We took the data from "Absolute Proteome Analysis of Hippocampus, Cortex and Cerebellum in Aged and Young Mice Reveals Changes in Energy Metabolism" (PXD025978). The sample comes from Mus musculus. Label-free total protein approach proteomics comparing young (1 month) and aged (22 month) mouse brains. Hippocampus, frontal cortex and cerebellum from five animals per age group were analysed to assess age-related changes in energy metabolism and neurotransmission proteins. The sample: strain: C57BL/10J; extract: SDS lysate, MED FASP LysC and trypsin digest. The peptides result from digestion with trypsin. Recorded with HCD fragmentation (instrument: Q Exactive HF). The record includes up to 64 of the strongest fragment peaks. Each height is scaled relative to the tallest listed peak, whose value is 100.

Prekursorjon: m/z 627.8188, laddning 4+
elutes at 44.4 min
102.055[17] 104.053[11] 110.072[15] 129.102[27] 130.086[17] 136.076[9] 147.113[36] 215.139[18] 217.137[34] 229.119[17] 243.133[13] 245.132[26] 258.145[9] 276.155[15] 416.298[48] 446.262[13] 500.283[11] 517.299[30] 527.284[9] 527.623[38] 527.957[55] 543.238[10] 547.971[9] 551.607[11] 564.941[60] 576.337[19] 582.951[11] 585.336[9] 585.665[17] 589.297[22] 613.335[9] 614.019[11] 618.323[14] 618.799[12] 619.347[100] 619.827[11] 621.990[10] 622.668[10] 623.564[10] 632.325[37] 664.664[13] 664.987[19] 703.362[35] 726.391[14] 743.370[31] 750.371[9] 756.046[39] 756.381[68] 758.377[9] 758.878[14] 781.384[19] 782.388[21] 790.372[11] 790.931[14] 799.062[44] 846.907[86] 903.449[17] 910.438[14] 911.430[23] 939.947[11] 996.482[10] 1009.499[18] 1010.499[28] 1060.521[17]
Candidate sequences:
- IETQRDIHQRANDDLADAGLEK - secure
Matched intensity: 54%
Backbone bonds with an ion: 13 of 21
Neutral mass: 2507.246 Da
Annotated peaks: 147.11 [y1], 276.16 [y2], 446.26 [y4], 517.30 [y5], 632.33 [y6], 703.36 [y7], 758.38 [y14(2+)], 551.61 [y15(3+)], 589.30 [y16(3+)], 756.05 [y20(3+)], 799.06 [y21(3+)], 243.13 [b2], 743.37 [b6], 846.91 [b14(2+)], 564.94 [b14(3+)], 903.45 [b15(2+)], 996.48 [b17(2+)], 664.66 [b17(3+)], 1060.52 [b19(2+)], 129.10 [y1-H2O], 130.09 [y1-NH3], 258.15 [y2-H2O], 1010.50 [y18-NH3(2+)], 215.14 [a2], 623.56 [prec-NH3(4+)], 229.12 [internal DI], 102.06 [immonium E], 110.07 [immonium H], 756.38 [y20(3+)+i], 758.88 [y14(2+)+i]